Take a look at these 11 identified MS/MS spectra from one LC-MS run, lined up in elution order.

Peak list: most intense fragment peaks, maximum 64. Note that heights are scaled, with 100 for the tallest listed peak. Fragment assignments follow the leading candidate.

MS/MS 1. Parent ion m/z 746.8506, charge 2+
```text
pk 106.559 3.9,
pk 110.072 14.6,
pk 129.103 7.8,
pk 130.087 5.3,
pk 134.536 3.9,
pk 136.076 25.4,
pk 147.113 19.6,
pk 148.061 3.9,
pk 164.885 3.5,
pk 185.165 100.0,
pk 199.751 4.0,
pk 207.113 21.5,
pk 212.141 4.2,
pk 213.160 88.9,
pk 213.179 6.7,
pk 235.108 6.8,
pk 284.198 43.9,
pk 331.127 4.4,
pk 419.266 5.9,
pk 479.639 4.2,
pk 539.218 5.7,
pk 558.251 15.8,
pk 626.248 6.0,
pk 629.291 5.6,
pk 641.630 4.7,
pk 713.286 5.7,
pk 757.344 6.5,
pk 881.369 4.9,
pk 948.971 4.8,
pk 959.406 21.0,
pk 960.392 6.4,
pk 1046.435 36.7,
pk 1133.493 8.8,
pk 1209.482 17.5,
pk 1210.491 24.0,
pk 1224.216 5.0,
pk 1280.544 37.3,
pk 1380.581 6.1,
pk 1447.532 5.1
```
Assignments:
mz,ion
110.072,H immonium
136.076,Y immonium
148.061,y1
185.165,a2
207.113,int AY-28
213.160,b2
235.108,int AY
284.198,b3
331.127,int SDQ
558.251,y5
629.291,y6
757.344,y7
959.406,y9
1046.435,y10
1209.482,y11
1210.491,y11+i
1280.544,y12
Leading candidate: LVAYSSDQAHSSVE
Reliability: 0.99
Molecular formula: C63H97N17O25; Explained intensity: 78%; Source protein: Aromatic-L-amino-acid decarboxylase (DDC, P20711); Protein's organism: Homo sapiens; Observed mass: 1491.687 Da

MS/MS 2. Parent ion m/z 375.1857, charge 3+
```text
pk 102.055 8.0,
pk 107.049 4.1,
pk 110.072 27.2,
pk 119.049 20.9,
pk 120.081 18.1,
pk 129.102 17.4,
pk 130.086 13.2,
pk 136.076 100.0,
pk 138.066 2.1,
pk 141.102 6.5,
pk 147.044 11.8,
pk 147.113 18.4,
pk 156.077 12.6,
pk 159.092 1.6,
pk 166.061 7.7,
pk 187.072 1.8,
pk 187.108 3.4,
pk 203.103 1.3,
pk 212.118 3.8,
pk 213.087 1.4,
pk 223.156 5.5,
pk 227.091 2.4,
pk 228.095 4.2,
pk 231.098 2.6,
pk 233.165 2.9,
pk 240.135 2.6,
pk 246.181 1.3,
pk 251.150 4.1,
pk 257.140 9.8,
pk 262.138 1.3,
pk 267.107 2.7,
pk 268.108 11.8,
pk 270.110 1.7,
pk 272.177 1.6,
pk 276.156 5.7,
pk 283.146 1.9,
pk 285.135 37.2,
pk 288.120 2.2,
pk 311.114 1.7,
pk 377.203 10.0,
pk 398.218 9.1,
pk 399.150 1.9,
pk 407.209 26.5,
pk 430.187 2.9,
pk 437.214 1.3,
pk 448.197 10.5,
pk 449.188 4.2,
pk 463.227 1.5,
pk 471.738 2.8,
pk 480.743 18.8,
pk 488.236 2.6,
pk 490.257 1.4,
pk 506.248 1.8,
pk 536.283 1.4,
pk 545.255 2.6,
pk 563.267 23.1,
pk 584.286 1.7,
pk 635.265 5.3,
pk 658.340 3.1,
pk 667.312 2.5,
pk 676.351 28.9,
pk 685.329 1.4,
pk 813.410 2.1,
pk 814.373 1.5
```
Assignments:
mz,ion
102.055,E immonium
110.072,H immonium
120.081,F immonium
129.102,y1-18
130.086,y1-17
136.076,Y immonium
147.113,y1
187.072,int GE
203.103,int ET-28
213.087,int ET-18
223.156,int HI-28
231.098,int ET
251.150,int HI
257.140,int FH-28
270.110,int GET-18
276.156,y2
283.146,a2
285.135,int FH
288.120,int GET
377.203,y3
398.218,int FHI
407.209,y7(2+)
430.187,b3-18
437.214,int HIGE
448.197,b3
471.738,y8-18(2+)
480.743,y8(2+)
488.236,y4-18
506.248,y4
545.255,y5-18
563.267,y5
658.340,y6-18
676.351,y6
813.410,y7
Leading candidate: YFHIGETEK
Reliability: 0.99
Molecular formula: C52H74N12O16; Explained intensity: 77%; Observed mass: 1122.535 Da

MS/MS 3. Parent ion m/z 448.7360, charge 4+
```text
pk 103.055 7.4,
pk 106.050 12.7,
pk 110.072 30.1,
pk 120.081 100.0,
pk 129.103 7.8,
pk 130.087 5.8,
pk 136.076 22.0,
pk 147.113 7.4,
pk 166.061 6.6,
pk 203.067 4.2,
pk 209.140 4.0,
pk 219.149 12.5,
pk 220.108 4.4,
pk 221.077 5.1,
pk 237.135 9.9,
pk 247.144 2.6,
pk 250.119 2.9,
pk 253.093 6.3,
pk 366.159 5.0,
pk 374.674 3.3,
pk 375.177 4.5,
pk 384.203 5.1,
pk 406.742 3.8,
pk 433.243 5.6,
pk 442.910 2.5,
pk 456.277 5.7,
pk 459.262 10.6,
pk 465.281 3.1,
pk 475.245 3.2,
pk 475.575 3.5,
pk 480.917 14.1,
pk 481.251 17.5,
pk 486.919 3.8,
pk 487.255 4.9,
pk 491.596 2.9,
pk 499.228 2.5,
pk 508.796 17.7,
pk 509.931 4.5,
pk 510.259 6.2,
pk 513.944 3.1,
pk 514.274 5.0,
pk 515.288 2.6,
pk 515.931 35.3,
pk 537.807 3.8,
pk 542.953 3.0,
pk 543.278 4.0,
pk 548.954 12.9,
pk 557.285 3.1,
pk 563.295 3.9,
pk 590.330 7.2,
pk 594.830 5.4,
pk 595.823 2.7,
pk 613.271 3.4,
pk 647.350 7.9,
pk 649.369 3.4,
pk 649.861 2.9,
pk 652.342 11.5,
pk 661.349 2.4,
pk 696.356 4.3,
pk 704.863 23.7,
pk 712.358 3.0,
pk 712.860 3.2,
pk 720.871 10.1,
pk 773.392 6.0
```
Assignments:
mz,ion
106.050,y1
110.072,H immonium
120.081,F immonium
136.076,Y immonium
203.067,y2-18
209.140,int VH-28
219.149,a2
221.077,y2
237.135,int VH
247.144,b2
250.119,b4(2+)
253.093,int HD
384.203,b3
459.262,y8(2+)
491.596,b12(3+)
499.228,b4
508.796,y9(2+)
515.931,y13(3+)
548.954,y14(3+)
590.330,y10(2+)
613.271,b5
647.350,y11(2+)
696.356,y12-17(2+)
704.863,y12(2+)
773.392,y13(2+)
Leading candidate: FVHDNYVIRRTAVDS
Reliability: 0.99
Molecular formula: C79H122N24O24; Explained intensity: 63%; Source protein: Carbamoyl-phosphate synthase [ammonia], mitochondrial (CPS1, P31327); Protein's organism: Homo sapiens; Observed mass: 1790.915 Da

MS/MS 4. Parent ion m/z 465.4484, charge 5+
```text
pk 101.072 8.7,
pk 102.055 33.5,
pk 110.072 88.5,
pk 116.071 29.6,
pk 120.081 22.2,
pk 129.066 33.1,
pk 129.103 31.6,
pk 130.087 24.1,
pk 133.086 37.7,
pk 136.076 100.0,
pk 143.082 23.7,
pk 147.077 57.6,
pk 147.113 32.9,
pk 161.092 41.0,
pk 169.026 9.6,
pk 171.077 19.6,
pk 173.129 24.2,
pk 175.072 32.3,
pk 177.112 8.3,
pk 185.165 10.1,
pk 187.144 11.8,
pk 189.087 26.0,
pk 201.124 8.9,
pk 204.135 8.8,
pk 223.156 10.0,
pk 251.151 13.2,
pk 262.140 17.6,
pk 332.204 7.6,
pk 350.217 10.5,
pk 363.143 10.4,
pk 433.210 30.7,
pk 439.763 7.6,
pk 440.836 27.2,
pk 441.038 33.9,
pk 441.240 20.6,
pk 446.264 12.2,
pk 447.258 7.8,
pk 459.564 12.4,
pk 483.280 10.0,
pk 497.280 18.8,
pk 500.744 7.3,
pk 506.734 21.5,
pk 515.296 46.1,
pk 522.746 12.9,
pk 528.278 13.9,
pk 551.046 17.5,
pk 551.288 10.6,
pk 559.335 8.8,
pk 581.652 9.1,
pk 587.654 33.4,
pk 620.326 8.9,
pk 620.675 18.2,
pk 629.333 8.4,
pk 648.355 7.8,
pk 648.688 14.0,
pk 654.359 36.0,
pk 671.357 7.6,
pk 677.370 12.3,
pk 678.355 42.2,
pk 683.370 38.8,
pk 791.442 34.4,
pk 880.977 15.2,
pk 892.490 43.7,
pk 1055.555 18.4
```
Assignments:
mz,ion
110.072,H immonium
129.103,y1-18
130.087,y1-17
136.076,Y immonium
147.077,a2
147.113,y1
161.092,int ST-28
171.077,int ST-18
173.129,int TV-28
175.072,b2
189.087,int ST
201.124,int TV
262.140,y2
497.280,y4-18
515.296,y4
528.278,y8(2+)
587.654,y14(3+)
620.675,y15(3+)
654.359,y16(3+)
678.355,y5
683.370,y17(3+)
791.442,y6
880.977,y14(2+)
892.490,y7
1055.555,y8
Leading candidate: SSTSTVPRITTHYTIYPRDK
Reliability: 0.99
Molecular formula: C102H163N29O33; Explained intensity: 59%; Source protein: Electron transfer flavoprotein-ubiquinone oxidoreductase, mitochondrial (ETFDH, Q16134); Protein's organism: Homo sapiens; Observed mass: 2322.206 Da

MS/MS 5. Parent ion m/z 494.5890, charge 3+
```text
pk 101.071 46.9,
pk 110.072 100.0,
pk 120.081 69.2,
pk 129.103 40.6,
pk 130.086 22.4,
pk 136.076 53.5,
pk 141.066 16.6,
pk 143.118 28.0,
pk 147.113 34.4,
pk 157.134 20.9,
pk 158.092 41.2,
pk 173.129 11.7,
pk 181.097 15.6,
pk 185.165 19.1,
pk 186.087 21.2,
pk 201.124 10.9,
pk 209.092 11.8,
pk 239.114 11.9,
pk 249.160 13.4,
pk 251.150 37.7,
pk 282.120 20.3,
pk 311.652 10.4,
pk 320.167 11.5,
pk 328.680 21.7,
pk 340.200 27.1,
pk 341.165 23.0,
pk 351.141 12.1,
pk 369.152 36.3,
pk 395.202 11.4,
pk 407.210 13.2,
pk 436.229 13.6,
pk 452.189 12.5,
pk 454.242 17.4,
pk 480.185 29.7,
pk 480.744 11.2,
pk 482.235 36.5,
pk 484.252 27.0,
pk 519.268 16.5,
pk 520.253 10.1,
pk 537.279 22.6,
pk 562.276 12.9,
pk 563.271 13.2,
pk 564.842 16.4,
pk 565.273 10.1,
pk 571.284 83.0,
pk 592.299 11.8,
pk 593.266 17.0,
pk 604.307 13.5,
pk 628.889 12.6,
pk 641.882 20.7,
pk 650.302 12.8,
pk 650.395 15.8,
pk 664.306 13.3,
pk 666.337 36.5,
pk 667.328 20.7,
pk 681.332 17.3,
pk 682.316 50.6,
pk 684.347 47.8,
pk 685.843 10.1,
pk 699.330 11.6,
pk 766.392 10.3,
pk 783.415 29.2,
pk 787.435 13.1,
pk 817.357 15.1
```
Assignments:
mz,ion
101.071,Q immonium
110.072,H immonium
120.081,F immonium
158.092,a2
186.087,b2
239.114,int HT
251.150,int IH
282.120,int GSH
340.200,y3
369.152,int SGSH
395.202,y11(3+)
436.229,b4
484.252,y5
519.268,b5-18
520.253,b5-17
537.279,b5
563.271,b11-17(2+)
571.284,y6
592.299,y11(2+)
666.337,b6-18
681.332,y7-18
682.316,y7-17
684.347,b6
766.392,b7-17
783.415,b7
Leading candidate: NAIHTFVQSGSHLA
Reliability: 0.99
Molecular formula: C65H100N20O20; Explained intensity: 53%; Source protein: Catalase (CAT, P04040); Protein's organism: Homo sapiens; Observed mass: 1480.745 Da

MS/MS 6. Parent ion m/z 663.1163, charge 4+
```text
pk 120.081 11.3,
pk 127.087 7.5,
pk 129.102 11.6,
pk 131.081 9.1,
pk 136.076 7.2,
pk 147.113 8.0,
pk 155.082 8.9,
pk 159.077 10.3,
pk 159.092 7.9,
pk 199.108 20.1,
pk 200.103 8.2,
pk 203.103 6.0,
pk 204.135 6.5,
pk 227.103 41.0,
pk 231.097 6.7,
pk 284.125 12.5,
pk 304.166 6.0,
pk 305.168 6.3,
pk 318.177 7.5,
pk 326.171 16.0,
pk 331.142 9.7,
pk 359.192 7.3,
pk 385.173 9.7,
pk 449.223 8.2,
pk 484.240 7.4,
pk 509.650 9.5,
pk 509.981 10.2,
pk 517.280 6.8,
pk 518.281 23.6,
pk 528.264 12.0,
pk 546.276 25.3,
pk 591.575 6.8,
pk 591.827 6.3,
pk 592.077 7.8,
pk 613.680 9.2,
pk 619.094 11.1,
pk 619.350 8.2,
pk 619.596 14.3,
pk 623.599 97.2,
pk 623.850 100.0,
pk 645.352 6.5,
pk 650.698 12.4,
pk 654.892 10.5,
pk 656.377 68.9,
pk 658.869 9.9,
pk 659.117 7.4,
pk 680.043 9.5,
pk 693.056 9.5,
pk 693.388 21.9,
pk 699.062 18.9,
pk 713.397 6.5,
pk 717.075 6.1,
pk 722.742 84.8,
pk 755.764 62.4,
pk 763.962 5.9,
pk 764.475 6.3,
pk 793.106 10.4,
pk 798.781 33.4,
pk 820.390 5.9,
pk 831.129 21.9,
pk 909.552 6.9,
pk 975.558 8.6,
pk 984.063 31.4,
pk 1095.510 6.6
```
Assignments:
mz,ion
129.102,y1-18
131.081,a2
147.113,y1
159.077,b2
284.125,int GPE
326.171,int PEV
385.173,b4
484.240,b5
509.650,y14(3+)
509.981,y14(3+)+i
623.599,y23(4+)
623.850,y23(4+)+i
656.377,y18(3+)
699.062,y19(3+)
722.742,y20(3+)
755.764,y21(3+)
763.962,y14(2+)
798.781,y22(3+)
831.129,y23(3+)
984.063,y18(2+)
Leading candidate: TGPEVAQPEVDTTLGRVRGRQVGVK
Reliability: 0.90
Molecular formula: C112H193N37O37; Explained intensity: 58%; Source protein: Carboxylesterase 3 (CES3, Q6UWW8); Protein's organism: Homo sapiens; Observed mass: 2648.436 Da

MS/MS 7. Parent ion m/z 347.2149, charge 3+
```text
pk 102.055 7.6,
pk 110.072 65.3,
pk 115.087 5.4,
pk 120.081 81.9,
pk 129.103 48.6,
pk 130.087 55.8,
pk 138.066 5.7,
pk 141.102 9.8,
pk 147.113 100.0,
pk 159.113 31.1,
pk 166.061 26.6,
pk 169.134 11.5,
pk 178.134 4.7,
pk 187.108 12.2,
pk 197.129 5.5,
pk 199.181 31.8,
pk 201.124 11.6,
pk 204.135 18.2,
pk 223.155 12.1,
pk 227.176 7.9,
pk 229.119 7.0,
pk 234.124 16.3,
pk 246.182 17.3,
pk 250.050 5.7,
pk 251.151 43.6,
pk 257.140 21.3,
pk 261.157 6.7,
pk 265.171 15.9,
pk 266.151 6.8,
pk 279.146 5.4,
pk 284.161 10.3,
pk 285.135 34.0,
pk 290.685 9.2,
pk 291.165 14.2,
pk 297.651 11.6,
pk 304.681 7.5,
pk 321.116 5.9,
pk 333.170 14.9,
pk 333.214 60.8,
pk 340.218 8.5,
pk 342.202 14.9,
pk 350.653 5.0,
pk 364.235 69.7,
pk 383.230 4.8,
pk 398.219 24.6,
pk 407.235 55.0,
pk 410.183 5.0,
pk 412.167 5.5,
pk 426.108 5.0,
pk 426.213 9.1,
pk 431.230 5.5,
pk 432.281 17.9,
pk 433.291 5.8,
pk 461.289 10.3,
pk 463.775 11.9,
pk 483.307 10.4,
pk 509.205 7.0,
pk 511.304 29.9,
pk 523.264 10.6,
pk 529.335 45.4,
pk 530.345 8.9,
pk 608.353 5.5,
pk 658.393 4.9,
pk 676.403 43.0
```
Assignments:
mz,ion
110.072,H immonium
120.081,F immonium
129.103,y1-18
130.087,y1-17
147.113,y1
159.113,int VS-28
169.134,int PV-28
187.108,int VS
197.129,int PV
199.181,a2
223.155,int IH-28
227.176,b2
246.182,y2
251.151,int IH
257.140,int HF-28
265.171,y5(2+)
266.151,int PVS-18
284.161,int PVS
285.135,int HF
304.681,b5(2+)
333.214,y3
364.235,b3
383.230,int PVSV
398.219,int IHF
407.235,y7(2+)
431.230,int FPVS
432.281,y4
463.775,y8(2+)
483.307,a4
511.304,b4
529.335,y5
608.353,b5
658.393,y6-18
676.403,y6
Leading candidate: LIHFPVSVK
Reliability: 0.99
Molecular formula: C51H82N12O11; Explained intensity: 78%; Observed mass: 1038.623 Da

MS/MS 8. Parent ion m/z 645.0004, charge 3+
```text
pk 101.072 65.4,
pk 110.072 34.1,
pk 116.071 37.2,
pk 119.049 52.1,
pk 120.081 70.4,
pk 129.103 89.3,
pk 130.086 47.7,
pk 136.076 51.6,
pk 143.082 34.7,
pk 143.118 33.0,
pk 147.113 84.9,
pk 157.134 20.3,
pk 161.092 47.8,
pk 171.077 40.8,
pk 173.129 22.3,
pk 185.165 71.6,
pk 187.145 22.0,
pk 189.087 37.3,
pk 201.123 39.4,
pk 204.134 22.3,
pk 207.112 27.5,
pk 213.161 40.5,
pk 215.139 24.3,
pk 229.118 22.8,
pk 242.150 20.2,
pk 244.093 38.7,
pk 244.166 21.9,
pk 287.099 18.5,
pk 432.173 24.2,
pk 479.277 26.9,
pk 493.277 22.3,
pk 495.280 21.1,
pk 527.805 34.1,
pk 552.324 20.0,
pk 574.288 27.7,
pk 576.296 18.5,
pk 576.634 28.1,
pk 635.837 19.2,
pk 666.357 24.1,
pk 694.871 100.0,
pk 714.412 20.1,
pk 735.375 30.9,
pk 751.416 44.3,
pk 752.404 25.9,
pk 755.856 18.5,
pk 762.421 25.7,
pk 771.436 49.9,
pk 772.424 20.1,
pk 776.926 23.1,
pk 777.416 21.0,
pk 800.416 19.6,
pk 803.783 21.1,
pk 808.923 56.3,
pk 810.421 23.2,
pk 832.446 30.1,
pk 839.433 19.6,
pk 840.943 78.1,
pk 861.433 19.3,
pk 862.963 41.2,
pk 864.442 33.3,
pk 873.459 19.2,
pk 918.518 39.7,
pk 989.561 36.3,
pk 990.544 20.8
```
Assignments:
mz,ion
101.072,Q immonium
129.103,y1-18
130.086,y1-17
147.113,y1
161.092,a2
171.077,b2-18
189.087,b2
242.150,int LAG
287.099,int GND
432.173,b4
495.280,y9(2+)
666.357,y12(2+)
694.871,y13(2+)
751.416,y14(2+)
762.421,y6
776.926,y15-64(2+)
800.416,y15-17(2+)
808.923,y15(2+)
864.442,y16-17(2+)
918.518,y8
989.561,y9
Leading candidate: STQDLGNDLAGVM[Oxidation]ALQRK
Reliability: 0.99
Molecular formula: C79H137N25O29S; Explained intensity: 40%; Source protein: Spectrin beta chain, non-erythrocytic 1 (SPTBN1, Q01082); Protein's organism: Homo sapiens; Observed mass: 1931.979 Da

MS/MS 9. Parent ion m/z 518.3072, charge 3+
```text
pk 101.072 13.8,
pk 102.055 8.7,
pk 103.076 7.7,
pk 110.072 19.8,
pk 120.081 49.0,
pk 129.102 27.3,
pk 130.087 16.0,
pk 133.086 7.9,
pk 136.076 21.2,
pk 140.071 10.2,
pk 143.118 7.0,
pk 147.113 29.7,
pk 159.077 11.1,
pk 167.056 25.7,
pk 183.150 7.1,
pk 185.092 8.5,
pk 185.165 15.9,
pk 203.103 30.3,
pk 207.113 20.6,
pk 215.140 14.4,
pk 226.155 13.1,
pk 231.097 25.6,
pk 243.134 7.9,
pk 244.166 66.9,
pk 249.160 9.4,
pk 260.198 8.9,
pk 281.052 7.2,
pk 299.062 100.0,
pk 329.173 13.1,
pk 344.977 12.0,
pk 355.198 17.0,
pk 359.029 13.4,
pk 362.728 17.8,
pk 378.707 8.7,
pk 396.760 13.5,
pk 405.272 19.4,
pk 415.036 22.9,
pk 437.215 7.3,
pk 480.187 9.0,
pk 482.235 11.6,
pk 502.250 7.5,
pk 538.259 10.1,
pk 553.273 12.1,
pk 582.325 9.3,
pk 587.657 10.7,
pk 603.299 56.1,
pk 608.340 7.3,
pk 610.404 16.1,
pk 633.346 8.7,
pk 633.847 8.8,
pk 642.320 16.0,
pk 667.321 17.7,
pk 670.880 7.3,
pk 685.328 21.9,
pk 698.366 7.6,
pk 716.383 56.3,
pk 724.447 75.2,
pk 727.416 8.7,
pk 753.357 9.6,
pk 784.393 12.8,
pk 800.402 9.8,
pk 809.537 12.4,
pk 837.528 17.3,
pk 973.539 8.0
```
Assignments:
mz,ion
101.072,Q immonium
102.055,E immonium
129.102,y1-18
130.087,y1-17
147.113,y1
185.165,a2
226.155,y2-18
244.166,y2
355.198,y3-18
362.728,b6(2+)
502.250,y4
603.299,y5
610.404,b5
670.880,y11(2+)
698.366,y6-18
716.383,y6
724.447,b6
727.416,y12(2+)
809.537,a7
837.528,b7
Leading candidate: VLRIQNILTEEPK
Reliability: 0.99
Molecular formula: C69H121N19O21; Explained intensity: 41%; Source protein: Serum paraoxonase/arylesterase 1 (PON1, P27169); Protein's organism: Homo sapiens; Observed mass: 1551.900 Da

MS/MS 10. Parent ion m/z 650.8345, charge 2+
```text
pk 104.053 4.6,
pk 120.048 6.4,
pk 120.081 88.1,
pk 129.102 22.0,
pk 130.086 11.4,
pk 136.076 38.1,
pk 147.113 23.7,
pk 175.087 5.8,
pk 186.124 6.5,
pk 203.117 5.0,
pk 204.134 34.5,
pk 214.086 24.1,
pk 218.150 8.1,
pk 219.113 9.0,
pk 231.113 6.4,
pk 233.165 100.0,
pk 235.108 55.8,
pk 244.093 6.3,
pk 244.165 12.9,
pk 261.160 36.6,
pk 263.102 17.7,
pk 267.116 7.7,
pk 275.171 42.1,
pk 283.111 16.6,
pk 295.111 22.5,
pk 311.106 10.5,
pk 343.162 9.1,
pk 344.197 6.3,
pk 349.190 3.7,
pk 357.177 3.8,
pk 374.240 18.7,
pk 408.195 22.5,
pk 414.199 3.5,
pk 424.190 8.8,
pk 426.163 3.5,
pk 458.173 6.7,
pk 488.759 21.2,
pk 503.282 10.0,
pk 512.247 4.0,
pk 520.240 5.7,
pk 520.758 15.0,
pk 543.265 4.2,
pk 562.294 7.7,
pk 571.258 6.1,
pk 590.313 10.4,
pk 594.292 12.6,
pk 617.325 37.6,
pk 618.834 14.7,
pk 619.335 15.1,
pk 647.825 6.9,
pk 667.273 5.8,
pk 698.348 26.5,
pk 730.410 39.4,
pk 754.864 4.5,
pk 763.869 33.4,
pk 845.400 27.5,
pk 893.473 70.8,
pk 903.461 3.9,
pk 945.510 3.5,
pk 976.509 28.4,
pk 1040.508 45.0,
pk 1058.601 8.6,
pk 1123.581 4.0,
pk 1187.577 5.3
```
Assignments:
mz,ion
104.053,M immonium
120.081,F immonium
129.102,y1-18
130.086,y1-17
136.076,Y immonium
147.113,y1
186.124,y2-18
204.134,y2
233.165,a2
244.093,int NE
261.160,b2
267.116,int FM[Oxidation]-28
275.171,y3
283.111,int M[Oxidation]Y-28
295.111,int FM[Oxidation]
311.106,int M[Oxidation]Y
343.162,int NEV
344.197,b3-64
357.177,int LNE
374.240,y4
408.195,b3
414.199,int NEVA
424.190,int M[Oxidation]YL
458.173,int FM[Oxidation]Y
488.759,y9-64(2+)
503.282,y5
512.247,y9-17(2+)
520.240,int YLNE
520.758,y9(2+)
543.265,a4
562.294,y10-64(2+)
571.258,b4
594.292,y10(2+)
617.325,y6
618.834,prec-64(2+)
619.335,prec-64(2+)+i
730.410,y7
893.473,y8
976.509,y9-64
1040.508,y9
1123.581,y10-64
1187.577,y10
Leading candidate: LFM[Oxidation]YLNEVAGK
Reliability: 0.99
Molecular formula: C60H93N13O17S; Explained intensity: 76%; Source protein: Argininosuccinate synthase (ASS1, P00966); Protein's organism: Homo sapiens; Observed mass: 1299.654 Da

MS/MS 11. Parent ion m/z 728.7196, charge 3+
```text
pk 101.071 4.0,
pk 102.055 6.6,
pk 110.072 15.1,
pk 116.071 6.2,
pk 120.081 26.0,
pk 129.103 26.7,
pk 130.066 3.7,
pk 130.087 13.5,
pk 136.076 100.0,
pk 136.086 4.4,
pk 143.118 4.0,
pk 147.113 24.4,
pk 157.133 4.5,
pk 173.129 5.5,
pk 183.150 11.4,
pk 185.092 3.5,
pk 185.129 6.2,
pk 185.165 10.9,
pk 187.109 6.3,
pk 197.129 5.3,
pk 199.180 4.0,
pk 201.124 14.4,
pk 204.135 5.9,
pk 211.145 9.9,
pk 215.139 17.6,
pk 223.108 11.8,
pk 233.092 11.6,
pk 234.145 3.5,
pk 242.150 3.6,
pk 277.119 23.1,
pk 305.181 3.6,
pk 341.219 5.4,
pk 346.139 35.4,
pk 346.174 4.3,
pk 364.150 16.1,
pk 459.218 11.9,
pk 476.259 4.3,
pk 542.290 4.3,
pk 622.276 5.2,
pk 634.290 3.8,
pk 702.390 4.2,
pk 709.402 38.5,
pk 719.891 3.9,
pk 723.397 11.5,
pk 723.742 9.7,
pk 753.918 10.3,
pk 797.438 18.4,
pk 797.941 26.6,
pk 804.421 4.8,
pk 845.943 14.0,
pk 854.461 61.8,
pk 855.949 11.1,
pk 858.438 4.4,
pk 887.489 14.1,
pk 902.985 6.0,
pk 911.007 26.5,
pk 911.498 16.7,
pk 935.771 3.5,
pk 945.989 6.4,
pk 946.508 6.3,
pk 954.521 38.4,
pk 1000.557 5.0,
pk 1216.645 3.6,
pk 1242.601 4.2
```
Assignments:
mz,ion
101.071,Q immonium
102.055,E immonium
110.072,H immonium
129.103,y1-18
130.087,y1-17
136.076,Y immonium
147.113,y1
173.129,int SL-28
183.150,int IP-28
201.124,int SL
211.145,int IP
234.145,y2
277.119,b2
305.181,y3
346.139,b3-18
364.150,b3
476.259,int PLGHA
709.402,y7
753.918,y14(2+)
797.438,y15(2+)
797.941,y15(2+)+i
845.943,y16-17(2+)
854.461,y16(2+)
911.007,y17(2+)
954.521,y18(2+)
Leading candidate: [Acetyl]-AYSLNSSAQERLIPLGHASK
Reliability: 0.90
Molecular formula: C95H154N28O31; Explained intensity: 66%; Source protein: ERBB receptor feedback inhibitor 1 (ERRFI1, Q9UJM3); Protein's organism: Homo sapiens; Observed mass: 2183.137 Da

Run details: The biological source of the sample is Homo sapiens. Sample conditions: method: Q Exactive, LC-MS/MS. Peptides were fragmented with HCD.